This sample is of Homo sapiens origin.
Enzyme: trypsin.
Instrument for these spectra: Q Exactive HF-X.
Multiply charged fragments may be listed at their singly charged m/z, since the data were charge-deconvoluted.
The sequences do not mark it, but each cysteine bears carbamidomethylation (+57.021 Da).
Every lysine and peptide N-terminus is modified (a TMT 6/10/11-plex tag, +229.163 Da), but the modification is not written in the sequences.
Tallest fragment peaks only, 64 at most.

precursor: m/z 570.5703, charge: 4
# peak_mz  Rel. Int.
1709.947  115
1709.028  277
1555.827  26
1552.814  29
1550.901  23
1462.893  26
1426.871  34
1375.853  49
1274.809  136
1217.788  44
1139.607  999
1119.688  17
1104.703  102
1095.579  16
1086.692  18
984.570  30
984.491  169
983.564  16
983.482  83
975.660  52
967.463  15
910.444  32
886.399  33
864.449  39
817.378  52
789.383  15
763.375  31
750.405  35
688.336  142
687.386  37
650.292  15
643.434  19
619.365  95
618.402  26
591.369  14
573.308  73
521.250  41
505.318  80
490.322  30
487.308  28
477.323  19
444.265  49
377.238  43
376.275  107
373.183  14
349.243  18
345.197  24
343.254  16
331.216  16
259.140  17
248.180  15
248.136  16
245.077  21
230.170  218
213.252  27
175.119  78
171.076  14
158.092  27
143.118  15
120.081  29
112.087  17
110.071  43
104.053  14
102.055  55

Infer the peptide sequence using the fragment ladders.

From precursor m/z 570.5703 and charge 4+, the neutral mass comes to 2278.252 Da.

y ions, from the C-terminus, starting at water plus a proton (19.018):
y1 376.275: +357.257 = K(+229.16)
y2 505.318: +129.043 = E
y3 618.402: +113.084 = L/I
y4 975.660: +357.258 = K(+229.16)
y5 1104.703: +129.043 = E
y6 1217.788: +113.085 = L/I
y7 1274.809: +57.021 = G
y8 1375.853: +101.044 = T
y9 1462.893: +87.040 = S
From the last y ion to the whole peptide (MH+): 816.37 = a gap, left open

The b series is read from the N-terminus and starts from a proton (1.007):
b1 345.197: +344.190 = D with the terminal +229.16
b2 444.265: +99.068 = V
b3 573.308: +129.043 = E
b4 688.336: +115.028 = D
b5 817.378: +129.042 = E

The assignment is DVEDESTGLEKIEK, and calculation gives its mass as 2278.251 Da. Note that the steps do not separate L from I.

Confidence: 99%
Peak assignments: 102.055: imm E, 230.170: tag ion, 345.197: b1+, 376.275: y1+, 444.265: b2+, 487.308: y2-H2O+, 505.318: y2+, 573.308: b3+, 618.402: y3+, 688.336: b4+, 789.383: a5+, 817.378: b5+, 886.399: b6-H2O+, 975.660: y4+, 1086.692: y5-H2O+, 1104.703: y5+, 1217.788: y6+, 1274.809: y7+, 1375.853: y8+, 1462.893: y9+